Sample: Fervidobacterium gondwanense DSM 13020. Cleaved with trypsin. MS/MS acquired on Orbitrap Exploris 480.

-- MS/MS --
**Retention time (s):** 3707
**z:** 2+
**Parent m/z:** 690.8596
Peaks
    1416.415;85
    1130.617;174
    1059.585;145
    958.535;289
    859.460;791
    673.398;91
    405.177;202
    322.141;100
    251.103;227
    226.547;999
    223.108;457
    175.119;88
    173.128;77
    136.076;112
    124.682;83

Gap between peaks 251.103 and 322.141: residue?
The separation is 71.038, consistent with alanine (A) at residue mass 71.037.

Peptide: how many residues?
The peptide has 13 residues.

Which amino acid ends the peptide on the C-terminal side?
Arginine, R.

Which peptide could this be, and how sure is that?
SYATVGEISNALR
Match probability: 99%

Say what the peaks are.
imm(Y): 136.076
y1: 175.119
a2: 223.108
b2: 251.103
b3: 322.141
b4-H2O: 405.177
y6: 673.398
y8: 859.460
y9: 958.535
y10: 1059.585
y11: 1130.617

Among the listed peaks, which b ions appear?
b2 and b3.

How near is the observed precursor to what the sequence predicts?
Referenced to the computed m/z of 690.8595, the error is +0.1 ppm.